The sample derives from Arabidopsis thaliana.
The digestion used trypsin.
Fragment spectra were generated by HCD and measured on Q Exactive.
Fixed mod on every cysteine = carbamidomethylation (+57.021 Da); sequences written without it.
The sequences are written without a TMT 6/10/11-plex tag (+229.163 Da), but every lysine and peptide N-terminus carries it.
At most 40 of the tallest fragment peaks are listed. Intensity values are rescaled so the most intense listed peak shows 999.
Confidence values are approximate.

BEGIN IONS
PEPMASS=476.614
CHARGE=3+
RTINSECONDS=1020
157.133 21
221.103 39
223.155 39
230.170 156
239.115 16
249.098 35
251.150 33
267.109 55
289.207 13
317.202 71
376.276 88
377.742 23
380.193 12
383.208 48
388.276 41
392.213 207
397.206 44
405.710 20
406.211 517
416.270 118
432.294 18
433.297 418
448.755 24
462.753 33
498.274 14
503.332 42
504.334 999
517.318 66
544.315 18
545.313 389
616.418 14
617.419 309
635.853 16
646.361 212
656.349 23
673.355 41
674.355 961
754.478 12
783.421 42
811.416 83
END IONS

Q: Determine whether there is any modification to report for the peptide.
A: No reportable modification.

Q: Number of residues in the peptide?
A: 9 residues.

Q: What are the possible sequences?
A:
  SVEEHLAGK: 0.99

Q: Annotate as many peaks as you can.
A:
223.155: internal-HL-CO
230.170: cleaved tag
239.115: internal-EH-CO
249.098: internal-EH-H2O
251.150: internal-HL
267.109: internal-EH
289.207: a1
317.202: b1
376.276: y1
377.742: y5++
380.193: internal-EHL
388.276: a2
397.206: b5-H2O++
406.211: b5++
416.270: b2
433.297: y2
462.753: b6++
498.274: b7++
504.334: y3
517.318: a3
545.313: b3
617.419: y4
646.361: a4
656.349: b4-H2O
674.355: b4
754.478: y5
783.421: a5
811.416: b5

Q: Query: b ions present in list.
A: b1, b2, b3, b4, b5, b6 and b7.

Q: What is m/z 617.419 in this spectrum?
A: m/z 617.419 is y4: the last 4 residues (LAGK), charge 1+.

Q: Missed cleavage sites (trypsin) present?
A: Count: 0.

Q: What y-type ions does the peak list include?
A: y1, y2, y3, y4 and y5.